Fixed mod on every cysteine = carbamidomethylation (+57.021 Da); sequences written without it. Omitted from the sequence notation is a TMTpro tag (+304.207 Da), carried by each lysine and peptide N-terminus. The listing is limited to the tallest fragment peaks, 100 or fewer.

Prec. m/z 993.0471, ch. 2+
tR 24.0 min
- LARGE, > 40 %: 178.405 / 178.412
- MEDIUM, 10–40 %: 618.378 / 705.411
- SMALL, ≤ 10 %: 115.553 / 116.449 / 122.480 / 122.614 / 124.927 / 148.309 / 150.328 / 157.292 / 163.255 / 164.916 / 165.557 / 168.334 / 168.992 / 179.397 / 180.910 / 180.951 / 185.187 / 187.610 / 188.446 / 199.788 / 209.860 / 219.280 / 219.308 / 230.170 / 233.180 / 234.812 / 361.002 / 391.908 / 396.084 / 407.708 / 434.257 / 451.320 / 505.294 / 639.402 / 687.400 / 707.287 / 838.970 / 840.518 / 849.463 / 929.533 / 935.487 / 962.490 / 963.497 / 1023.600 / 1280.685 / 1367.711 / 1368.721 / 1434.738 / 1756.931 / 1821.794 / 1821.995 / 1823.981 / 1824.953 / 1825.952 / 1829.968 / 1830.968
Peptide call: EALSPCPSTVSTK
Conf.: 99%
Modified residues: only the fixed ones; Theoretical neutral mass: 1984.0796 Da; Precursor mass error: +0.0 ppm; Share of listed intensity explained: 20%; Cleavages seen: 7 of 12; Protein: Calmodulin-regulated spectrin-associated protein 2 (CAMSAP2, Q08AD1); Position in protein: 670-682; Organism: Homo sapiens; Precursor neutral mass: 1984.080 Da
Peak labels: y(1) at 451.320, y(3) at 639.402, y(7) at 1023.600, y(9) at 1280.685, y(10) at 1367.711, b(1) at 434.257, b(2) at 505.294, b(3) at 618.378, b(4) at 705.411, b(6) at 962.490, b(4)-H2O at 687.400

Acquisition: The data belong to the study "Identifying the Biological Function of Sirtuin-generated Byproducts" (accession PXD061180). Origin (species): Homo sapiens. Sample details: strain: HCT116; material: cell lysate; extract: soluble fraction after 48-58 °C heat gradient; multiplexed treatments: water control, O-acetyl-ADP-ribose, ADP-ribose, nicotinamide, NAD, AMP (1 mM each). Digestion: trypsin. Spectra were acquired by HCD fragmentation; the instrument was Orbitrap Fusion Lumos.